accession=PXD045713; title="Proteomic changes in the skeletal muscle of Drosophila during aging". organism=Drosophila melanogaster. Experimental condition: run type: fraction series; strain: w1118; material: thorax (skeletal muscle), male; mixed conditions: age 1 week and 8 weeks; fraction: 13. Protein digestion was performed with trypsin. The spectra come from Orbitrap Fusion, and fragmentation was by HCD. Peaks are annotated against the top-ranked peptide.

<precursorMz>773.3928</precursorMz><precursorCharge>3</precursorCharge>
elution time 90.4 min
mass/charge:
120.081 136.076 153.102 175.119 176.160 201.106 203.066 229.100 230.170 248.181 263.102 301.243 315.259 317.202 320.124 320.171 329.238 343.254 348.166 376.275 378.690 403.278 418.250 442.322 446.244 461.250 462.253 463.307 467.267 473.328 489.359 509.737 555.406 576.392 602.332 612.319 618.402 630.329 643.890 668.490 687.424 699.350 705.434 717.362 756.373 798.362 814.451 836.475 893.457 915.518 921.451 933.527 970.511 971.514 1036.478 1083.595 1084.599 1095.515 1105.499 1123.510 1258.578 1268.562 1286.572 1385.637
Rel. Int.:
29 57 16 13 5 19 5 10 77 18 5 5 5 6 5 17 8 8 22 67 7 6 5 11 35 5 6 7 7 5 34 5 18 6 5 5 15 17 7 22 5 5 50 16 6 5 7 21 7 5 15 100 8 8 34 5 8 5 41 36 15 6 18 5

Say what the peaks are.
immonium F at 120.081 | immonium Y at 136.076 | PM-CO internal at 201.106 | DS internal at 203.066 | PM internal at 229.100 | intact tag at 230.170 | FD internal at 263.102 | b1 at 317.202 | GFD internal at 320.124 | y1 at 376.275 | a2 at 418.250 | b2 at 446.244 | y6++ at 467.267 | y2 at 489.359 | a4 at 602.332 | b4-H2O at 612.319 | y3 at 618.402 | b4 at 630.329 | y4-H2O at 687.424 | y4 at 705.434 | b5 at 717.362 | b6-H2O at 756.373 | y5 at 836.475 | a7 at 893.457 | y6-H2O at 915.518 | b7 at 921.451 | y6 at 933.527 | b8 at 1036.478 | a9 at 1095.515 | b9-H2O at 1105.499 | b9 at 1123.510 | a10 at 1258.578 | b10-H2O at 1268.562 | b10 at 1286.572 | b11 at 1385.637

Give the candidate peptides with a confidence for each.
[TMT6plex]-SEPSSGFDSYVPMSELK[TMT6plex], probability 0.99

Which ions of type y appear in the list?
y1, y2, y3, y4, y5 and y6.